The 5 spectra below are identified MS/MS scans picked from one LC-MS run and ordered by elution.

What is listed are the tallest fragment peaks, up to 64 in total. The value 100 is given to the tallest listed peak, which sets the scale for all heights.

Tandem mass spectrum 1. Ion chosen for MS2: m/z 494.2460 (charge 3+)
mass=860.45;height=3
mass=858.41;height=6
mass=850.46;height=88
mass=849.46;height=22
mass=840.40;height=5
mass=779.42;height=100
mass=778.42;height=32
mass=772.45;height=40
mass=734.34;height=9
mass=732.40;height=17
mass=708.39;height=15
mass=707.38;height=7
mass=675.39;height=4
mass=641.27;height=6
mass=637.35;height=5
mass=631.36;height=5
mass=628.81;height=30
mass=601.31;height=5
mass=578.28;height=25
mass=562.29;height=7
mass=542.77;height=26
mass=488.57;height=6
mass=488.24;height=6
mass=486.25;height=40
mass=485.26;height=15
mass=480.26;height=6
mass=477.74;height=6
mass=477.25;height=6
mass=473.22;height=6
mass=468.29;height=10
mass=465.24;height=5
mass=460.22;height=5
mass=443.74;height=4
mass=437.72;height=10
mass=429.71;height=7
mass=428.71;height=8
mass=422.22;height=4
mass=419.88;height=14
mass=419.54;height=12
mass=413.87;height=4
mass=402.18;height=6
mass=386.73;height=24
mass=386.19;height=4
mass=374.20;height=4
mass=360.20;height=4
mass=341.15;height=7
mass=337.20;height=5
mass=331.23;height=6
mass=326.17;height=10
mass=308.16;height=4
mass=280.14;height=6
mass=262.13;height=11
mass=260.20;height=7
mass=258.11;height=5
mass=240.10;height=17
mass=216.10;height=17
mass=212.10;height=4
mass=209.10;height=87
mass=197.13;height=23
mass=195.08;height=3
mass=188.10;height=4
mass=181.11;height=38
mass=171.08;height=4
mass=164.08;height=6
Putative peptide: [-17.0265]-QITAGRHGDSVRNS
Estimated confidence: 0.90
Theoretical neutral mass: 1479.7179 Da
Cleavages seen: 5 of 13
Observed mass: 1479.716 Da
Order not shown by the fragments: Q1-I2, G5-H7, G8-D9, S10-S14
Peak labels:
628.81  y12 2+
542.77  y10 2+
578.28  y11 2+
197.13  a2
419.88  y12 3+ iso1
419.54  y12 3+
326.17  b3
734.34  y7
562.29  y5
488.57  p-NH3 3+
488.24  p-H2O 3+
460.22  b9 2+
308.16  b3-H2O
374.20  b7 2+

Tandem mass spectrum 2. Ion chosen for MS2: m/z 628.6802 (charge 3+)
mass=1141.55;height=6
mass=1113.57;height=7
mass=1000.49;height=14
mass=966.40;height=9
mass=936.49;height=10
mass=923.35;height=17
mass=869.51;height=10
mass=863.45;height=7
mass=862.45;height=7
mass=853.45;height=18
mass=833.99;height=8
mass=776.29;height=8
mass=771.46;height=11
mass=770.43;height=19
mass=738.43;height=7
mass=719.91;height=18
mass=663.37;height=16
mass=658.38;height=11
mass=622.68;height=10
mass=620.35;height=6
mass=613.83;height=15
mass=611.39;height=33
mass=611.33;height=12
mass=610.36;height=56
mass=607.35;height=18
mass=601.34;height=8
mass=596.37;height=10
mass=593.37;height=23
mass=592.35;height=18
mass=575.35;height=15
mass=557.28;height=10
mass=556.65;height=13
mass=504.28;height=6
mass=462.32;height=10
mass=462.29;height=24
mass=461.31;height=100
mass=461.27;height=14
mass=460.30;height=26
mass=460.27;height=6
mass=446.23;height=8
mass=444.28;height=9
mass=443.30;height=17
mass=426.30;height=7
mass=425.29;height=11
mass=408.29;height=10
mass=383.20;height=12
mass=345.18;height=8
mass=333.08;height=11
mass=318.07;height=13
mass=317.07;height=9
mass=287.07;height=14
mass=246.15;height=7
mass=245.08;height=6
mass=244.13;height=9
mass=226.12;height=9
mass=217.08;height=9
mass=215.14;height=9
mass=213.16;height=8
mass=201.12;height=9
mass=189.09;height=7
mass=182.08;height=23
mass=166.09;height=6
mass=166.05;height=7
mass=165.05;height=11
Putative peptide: TDKTLVLLM[+15.9949]GKEGVHGGL
Estimated confidence: 0.99
Theoretical neutral mass: 1883.0186 Da
Cleavages seen: 10 of 17
Observed mass: 1883.019 Da
Order not shown by the fragments: T1-D2, G10-V14, G16-L18
Peak labels:
770.43  y15 2+
853.45  y9
719.91  y14 2+
607.35  p-CH4SO 3+
663.37  y13 2+
613.83  y12 2+
1000.49  y10
556.65  y16 3+
383.20  y4
771.46  b7
658.38  b6
936.49  y10-CH4SO
557.28  y11 2+
622.68  p-H2O 3+
217.08  b2
345.18  b3
446.23  b4
246.15  y3
1113.57  y11
189.09  a2
738.43  y15-CH4SO 2+

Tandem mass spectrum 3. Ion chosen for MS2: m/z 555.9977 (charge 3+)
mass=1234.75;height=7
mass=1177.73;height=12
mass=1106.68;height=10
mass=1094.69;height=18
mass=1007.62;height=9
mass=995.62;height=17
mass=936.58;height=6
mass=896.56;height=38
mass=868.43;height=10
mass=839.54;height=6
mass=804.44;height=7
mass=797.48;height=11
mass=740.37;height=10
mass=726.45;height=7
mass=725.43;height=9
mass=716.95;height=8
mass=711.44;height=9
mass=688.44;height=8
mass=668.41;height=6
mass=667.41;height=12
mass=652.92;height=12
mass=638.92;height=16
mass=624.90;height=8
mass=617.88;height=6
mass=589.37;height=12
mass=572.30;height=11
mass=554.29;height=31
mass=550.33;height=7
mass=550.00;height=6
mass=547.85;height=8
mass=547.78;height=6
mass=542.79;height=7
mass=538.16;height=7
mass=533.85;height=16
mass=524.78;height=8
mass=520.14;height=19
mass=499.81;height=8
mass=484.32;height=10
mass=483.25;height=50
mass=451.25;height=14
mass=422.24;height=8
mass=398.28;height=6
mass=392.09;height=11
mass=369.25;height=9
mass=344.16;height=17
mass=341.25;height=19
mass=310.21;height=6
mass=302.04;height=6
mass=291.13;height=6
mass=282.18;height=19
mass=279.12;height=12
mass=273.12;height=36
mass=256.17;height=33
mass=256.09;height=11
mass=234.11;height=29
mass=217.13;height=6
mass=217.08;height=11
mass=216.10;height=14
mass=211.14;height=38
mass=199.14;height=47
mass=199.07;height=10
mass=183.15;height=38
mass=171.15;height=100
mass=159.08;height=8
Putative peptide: VVGIKVDKGVVPLAGTN
Estimated confidence: 0.90
Theoretical neutral mass: 1664.9825 Da
Cleavages seen: 11 of 16
Observed mass: 1664.971 Da
Order not shown by the fragments: K5-D7, P12-L13, T16-N17
Peak labels:
171.15  a2
199.14  b2
211.14  int. PL
183.15  int. PL-CO
896.56  b9
273.12  y3-H2O
256.17  b3
554.29  y6-H2O
234.11  y2
341.25  a4
282.18  int. PLA
1094.69  b11
344.16  y4-H2O
995.62  b10
216.10  y2-H2O
652.92  b13 2+
217.08  y2-NH3
572.30  y6
711.44  b7
725.43  y15-H2O 2+
369.25  b4
688.44  b14 2+
159.08  int. GT
547.85  b11 2+
716.95  b15 2+
550.33  p-H2O 3+ iso1
550.00  p-H2O 3+
291.13  y3
310.21  int. VPL
398.28  int. VGIK
839.54  b8

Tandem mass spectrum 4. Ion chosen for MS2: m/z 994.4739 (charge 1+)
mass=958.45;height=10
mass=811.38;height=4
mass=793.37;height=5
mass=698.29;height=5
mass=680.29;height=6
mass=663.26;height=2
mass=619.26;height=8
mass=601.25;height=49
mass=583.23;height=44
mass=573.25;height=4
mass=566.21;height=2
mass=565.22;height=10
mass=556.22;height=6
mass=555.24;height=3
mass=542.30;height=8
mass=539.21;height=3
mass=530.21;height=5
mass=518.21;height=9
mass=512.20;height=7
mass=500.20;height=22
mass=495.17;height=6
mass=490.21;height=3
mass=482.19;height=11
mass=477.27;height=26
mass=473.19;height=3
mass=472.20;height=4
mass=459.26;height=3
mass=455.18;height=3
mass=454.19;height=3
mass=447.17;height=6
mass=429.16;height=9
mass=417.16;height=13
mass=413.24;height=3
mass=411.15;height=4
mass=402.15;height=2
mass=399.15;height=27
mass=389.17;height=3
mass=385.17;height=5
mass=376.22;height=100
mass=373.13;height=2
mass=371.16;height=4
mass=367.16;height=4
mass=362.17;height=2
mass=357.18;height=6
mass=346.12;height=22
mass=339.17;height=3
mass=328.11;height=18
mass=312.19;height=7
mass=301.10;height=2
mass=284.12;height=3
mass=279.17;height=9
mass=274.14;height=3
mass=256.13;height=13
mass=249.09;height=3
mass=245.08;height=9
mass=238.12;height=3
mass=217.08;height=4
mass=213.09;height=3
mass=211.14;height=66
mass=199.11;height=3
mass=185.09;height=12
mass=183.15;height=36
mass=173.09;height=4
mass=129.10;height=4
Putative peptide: DETATTPIF
Estimated confidence: 0.99
Theoretical neutral mass: 993.4655 Da
Cleavages seen: 6 of 8
Observed mass: 993.467 Da
Order not shown by the fragments: D1-E2, I8-F9
Peak labels:
376.22  y3
211.14  int. PI
601.25  b6-H2O
183.15  int. PI-CO
399.15  b4-H2O
477.27  y4
346.12  b3
500.20  b5-H2O
417.16  b4
256.13  int. TAT-H2O
279.17  y2
245.08  b2
518.21  b5
619.26  b6
312.19  int. TPI
698.29  b7-H2O
217.08  a2
173.09  int. TA
811.38  b8-H2O
199.11  int. TP
413.24  int. TTPI
389.17  a4
459.26  y4-H2O
274.14  int. TAT
490.21  a5

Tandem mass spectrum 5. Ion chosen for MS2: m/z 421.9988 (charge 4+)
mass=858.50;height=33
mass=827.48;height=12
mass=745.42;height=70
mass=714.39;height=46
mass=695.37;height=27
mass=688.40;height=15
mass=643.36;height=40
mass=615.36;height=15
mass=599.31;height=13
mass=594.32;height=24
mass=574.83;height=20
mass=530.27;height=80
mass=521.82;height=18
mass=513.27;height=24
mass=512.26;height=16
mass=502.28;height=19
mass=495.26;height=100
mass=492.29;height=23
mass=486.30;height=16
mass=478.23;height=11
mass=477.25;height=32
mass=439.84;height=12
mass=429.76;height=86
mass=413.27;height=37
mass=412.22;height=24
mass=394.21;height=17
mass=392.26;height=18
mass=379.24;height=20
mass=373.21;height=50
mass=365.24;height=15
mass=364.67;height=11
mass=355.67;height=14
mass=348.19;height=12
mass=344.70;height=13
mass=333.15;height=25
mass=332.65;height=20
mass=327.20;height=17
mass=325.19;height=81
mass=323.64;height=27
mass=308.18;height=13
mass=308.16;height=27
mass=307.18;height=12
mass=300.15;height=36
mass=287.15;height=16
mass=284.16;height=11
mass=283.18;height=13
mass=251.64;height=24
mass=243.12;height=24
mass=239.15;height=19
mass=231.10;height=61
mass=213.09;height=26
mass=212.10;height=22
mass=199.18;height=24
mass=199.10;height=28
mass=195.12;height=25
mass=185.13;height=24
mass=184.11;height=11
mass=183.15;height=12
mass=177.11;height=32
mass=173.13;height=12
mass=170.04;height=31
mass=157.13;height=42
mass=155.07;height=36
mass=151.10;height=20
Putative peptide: ERPFLAILGGAKVADK
Estimated confidence: 0.90
Theoretical neutral mass: 1683.9672 Da
Cleavages seen: 6 of 15
Observed mass: 1683.966 Da
Order not shown by the fragments: E1-F4, G10-K16
Peak labels:
429.76  y9 2+
530.27  b4
745.42  y8
373.21  y8 2+
714.39  b6
643.36  b5
858.50  y9
502.28  a4
521.82  y11 2+
486.30  y10 2+
512.26  b4-H2O
688.40  y7
615.36  a5
344.70  y7 2+
827.48  b7

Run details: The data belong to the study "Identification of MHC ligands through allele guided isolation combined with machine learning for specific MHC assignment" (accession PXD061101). The sample material stems from Homo sapiens. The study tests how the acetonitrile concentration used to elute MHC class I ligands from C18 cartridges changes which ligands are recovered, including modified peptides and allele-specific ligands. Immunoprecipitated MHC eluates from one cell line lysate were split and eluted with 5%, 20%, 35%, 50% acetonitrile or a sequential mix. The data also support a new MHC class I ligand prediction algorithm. W6/32 immunoprecipitation of MHC class I from CHAPS lysates, TFA elution, split onto C18 Sep-Pak with 5/20/35/50% ACN or sequential elution, C18 desalting; nanoLC (EASY-nLC 1200, C18-AQ, 44 min) on Orbitrap Exploris 480 / Q Exactive, DDA. Conditions of this sample: strain: LP-1; material: cell line MHC class I immunopeptides; extract: 50% acetonitrile C18 elution. These peptides were analyzed without prior protease digestion. Fragmentation technique: HCD.